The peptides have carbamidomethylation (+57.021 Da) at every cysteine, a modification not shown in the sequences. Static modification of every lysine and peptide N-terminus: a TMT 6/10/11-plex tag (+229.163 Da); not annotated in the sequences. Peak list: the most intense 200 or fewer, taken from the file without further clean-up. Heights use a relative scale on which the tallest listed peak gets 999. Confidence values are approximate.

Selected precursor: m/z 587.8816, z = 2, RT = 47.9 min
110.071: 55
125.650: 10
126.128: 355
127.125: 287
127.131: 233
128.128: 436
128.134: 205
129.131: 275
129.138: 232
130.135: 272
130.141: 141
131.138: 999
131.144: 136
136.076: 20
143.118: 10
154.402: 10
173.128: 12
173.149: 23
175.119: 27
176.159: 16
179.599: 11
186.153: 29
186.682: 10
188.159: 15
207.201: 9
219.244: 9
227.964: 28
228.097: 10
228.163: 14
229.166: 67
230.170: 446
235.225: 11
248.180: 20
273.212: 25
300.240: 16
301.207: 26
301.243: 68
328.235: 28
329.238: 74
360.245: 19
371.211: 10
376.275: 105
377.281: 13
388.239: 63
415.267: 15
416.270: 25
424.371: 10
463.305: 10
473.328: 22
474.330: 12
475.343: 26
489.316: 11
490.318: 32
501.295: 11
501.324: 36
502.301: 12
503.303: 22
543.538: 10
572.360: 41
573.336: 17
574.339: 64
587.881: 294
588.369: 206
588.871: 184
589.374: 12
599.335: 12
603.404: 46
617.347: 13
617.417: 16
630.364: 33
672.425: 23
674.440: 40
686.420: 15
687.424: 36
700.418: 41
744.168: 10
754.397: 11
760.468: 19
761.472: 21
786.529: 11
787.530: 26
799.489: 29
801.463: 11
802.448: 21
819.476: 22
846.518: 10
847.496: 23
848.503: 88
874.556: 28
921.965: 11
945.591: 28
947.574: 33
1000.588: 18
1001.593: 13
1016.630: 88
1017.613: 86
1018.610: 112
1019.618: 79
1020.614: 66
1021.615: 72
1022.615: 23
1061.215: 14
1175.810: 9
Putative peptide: ASIAQVK
Chance of being right: 99%
Precursor mass error: -0.0 ppm | Explained intensity: 68% | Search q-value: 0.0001 | Residues whose order the peaks leave open: none
Marked peaks: 131.138 = reporter; 230.170 = tag ion; 128.128 = reporter; 126.128 = reporter; 587.881 = prec^2+; 127.125 = reporter; 129.131 = reporter; 130.135 = reporter; 127.131 = reporter; 129.138 = reporter; 128.134 = reporter; 130.141 = reporter; 131.144 = reporter; 376.275 = y1; 388.239 = b2; 603.404 = y3; 700.418 = b5; 572.360 = b4; 674.440 = y4; 501.324 = b3; 799.489 = b6; 874.556 = y6; 301.207 = b1; 787.530 = y5; 475.343 = y2; 273.212 = a1; 672.425 = a5; 473.328 = a3; 360.245 = a2; 377.281 = y1 iso1; 474.330 = a3 iso1

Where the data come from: The sample originates from Drosophila melanogaster. Sample conditions: material: embryos; time: 18-24 h after egg laying; extract: anti-HA immunoprecipitation; mixed conditions: BRWD3-HA IP and Oregon-R control IP, 3 replicates each. Digestion protease: trypsin. Spectra from Orbitrap Fusion, fragmentation method HCD.